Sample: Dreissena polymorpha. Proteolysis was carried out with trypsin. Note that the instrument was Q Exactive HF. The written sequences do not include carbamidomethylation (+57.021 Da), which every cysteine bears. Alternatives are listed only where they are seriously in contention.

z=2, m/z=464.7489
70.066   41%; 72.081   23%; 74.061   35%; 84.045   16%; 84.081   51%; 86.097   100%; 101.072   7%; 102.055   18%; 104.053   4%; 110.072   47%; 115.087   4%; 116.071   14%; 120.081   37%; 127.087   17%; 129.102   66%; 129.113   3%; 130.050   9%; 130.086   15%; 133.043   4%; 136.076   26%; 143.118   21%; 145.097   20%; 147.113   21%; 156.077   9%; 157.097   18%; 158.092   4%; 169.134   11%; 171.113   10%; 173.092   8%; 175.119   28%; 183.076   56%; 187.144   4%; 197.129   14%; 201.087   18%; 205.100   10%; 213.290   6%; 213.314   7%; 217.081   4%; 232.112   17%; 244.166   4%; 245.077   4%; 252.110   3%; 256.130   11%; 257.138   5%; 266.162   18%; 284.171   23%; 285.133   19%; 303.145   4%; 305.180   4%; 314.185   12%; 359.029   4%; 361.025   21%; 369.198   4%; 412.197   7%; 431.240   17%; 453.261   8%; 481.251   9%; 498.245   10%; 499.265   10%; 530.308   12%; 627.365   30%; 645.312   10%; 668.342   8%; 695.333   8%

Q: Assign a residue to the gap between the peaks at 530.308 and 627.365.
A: For a gap of 97.057, the match is proline (P), with residue mass 97.053.

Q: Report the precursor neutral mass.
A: 927.483 Da = 2 × (m/z − 1.00728).

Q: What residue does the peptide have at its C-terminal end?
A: K (lysine).

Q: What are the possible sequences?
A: [Acetyl]-SATPVFHK, near certain

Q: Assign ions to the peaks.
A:
147.113,y_1
284.171,y_2
431.240,y_3
530.308,y_4
627.365,y_5
314.185,y_5^2
130.050,b_1
201.087,b_2
129.102,y_1-H2O
130.086,y_1-NH3
266.162,y_2-H2O
183.076,b_2-H2O
102.055,a_1
173.092,a_2
70.066,imm(P)
72.081,imm(V)
74.061,imm(T)
84.081,imm(K-NH3)
110.072,imm(H)
120.081,imm(F)

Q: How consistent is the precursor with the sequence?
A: The m/z calculates to 464.7480, so the error is +2.0 ppm.